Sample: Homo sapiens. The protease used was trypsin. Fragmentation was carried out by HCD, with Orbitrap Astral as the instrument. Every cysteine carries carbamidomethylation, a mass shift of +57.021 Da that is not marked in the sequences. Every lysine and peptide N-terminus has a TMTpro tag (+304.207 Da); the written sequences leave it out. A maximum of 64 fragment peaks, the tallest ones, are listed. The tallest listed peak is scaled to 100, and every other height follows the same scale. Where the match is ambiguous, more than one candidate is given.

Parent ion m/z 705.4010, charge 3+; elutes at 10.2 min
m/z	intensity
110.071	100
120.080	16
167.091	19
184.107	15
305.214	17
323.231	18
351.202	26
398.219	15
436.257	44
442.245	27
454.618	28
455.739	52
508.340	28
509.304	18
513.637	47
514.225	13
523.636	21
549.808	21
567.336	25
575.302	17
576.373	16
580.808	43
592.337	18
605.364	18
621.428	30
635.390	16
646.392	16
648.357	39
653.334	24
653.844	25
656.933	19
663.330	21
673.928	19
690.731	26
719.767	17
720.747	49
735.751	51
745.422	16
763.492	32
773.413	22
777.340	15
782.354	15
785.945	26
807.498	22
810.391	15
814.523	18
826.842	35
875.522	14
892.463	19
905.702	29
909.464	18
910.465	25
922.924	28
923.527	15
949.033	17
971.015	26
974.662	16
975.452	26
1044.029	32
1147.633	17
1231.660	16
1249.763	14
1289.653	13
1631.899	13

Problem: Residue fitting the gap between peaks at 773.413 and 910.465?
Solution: The separation is 137.052, consistent with histidine (H) at residue mass 137.059.

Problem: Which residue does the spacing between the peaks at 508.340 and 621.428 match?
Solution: That is a gap of 113.088, so it matches leucine or isoleucine (L/I) (residue mass 113.084).

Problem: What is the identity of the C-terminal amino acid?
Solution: Lysine, symbol K.

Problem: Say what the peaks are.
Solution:
110.071	H immonium
120.080	F immonium
305.214	cleaved tag
398.219	internal-LHF
455.739	b5++
508.340	y2
509.304	b2
580.808	b7++
592.337	b3-H2O
621.428	y3
745.422	a4
773.413	b4
807.498	y4
892.463	b5-H2O
910.465	b5
1289.653	b8-H2O

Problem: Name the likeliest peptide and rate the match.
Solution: GFTYHLHFWLGK
How sure: 0.98